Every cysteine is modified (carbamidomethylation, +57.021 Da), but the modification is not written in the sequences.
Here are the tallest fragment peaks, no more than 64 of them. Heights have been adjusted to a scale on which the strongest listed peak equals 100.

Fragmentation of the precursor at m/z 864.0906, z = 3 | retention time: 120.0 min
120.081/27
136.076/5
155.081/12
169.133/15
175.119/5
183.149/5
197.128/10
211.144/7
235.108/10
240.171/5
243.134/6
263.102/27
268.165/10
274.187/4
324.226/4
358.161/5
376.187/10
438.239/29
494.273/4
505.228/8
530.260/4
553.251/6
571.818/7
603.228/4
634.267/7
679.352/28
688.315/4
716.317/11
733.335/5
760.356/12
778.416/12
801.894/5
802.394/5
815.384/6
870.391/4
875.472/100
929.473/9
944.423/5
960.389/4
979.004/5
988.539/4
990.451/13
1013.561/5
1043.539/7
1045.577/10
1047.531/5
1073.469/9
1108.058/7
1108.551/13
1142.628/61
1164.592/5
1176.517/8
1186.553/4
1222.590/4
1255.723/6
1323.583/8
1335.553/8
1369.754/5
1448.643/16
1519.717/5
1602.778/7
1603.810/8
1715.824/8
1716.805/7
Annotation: 175.119 -> y_1 +R, 494.273 -> y_4 +FAT, 679.352 -> y_6 +GQ, 778.416 -> y_7 +V, 875.472 -> y_8 +P, 438.239 -> y_8^2, 988.539 -> y_9 +L, 1045.577 -> y_10 +G, 1142.628 -> y_11 +P, 571.818 -> y_11^2, 1255.723 -> y_12 +L, 1369.754 -> y_13 +N, 929.473 -> y_17^2, 979.004 -> y_18^2 +V, 1043.539 -> y_19^2 +E, 1108.058 -> y_20^2 +E, 1164.592 -> y_21^2 +I, 263.102 -> b_2 +FD, 376.187 -> b_3 +I, 505.228 -> b_4 +E, 634.267 -> b_5 +E, 733.335 -> b_6 +V, 1335.553 -> b_11, 1448.643 -> b_12 +L, 1715.824 -> b_15 +PGL, 716.317 -> b_12-NH3^2, 235.108 -> a_2, 155.081 -> internal PG, 169.133 -> internal PV-CO, 183.149 -> internal LP-CO, 197.128 -> internal PV, 211.144 -> internal LP, 243.134 -> internal IE, 268.165 -> internal LPG, 358.161 -> internal DIE, 120.081 -> immonium F, 136.076 -> immonium Y, 1108.551 -> y_20^2+i
Proposed peptide: FDIEEVYGMHNLPGLPVGQFATR (probable)
PTMs: none | Monoisotopic mass: 2589.2686 Da | Precursor mass error: -7.2 ppm | Share of listed intensity explained: 77% | Bonds covered: 15 of 22 | Observed mass: 2589.250 Da

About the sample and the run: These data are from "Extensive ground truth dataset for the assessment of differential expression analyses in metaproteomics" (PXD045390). Digestion enzyme: trypsin. Acquired on Orbitrap Exploris 480 with HCD.